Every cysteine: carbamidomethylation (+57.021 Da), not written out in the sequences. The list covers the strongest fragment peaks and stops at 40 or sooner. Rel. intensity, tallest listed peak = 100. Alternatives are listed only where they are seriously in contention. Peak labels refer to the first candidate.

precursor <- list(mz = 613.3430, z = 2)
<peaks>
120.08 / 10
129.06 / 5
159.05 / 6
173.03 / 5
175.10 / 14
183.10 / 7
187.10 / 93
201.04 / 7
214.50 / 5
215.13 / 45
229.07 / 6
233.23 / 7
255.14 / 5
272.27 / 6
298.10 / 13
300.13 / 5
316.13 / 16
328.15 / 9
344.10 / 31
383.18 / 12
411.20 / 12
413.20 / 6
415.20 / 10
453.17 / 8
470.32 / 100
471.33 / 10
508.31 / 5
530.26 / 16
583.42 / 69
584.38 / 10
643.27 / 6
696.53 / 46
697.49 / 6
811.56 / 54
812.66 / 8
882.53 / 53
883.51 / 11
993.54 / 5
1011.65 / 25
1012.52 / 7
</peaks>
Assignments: y1 = 175.10, a2 = 187.10, b2 = 215.13, a3 = 316.13, b3 = 344.10, b4 = 415.20, y4 = 470.32, y4 isotope = 471.33, b5 = 530.26, y5 = 583.42, y5 isotope = 584.38, b6 = 643.27, y6 = 696.53, y6 isotope = 697.49, y7 = 811.56, y7 isotope = 812.66, y8 = 882.53, y8 isotope = 883.51, y9-H2O = 993.54, y9 = 1011.65, y9 isotope = 1012.52
Sequence: DVEADILPVVR
Posterior probability: 99%
Elemental formula: C54H92N14O18
Matched intensity: 82%
Bonds covered: 7 of 10
Measured neutral mass: 1224.671 Da
Residues the ladder does not order: D1-V2, P8-V10

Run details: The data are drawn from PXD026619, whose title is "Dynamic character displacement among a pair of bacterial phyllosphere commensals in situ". The study covers Rhizobium sp. Leaf68 and Sphingomonas sp. Leaf257. Proteolysis: trypsin. The mass spectrometer used was Orbitrap Fusion, with HCD as the fragmentation method. Fragments were measured at unit resolution, so match them within 0.5 m/z.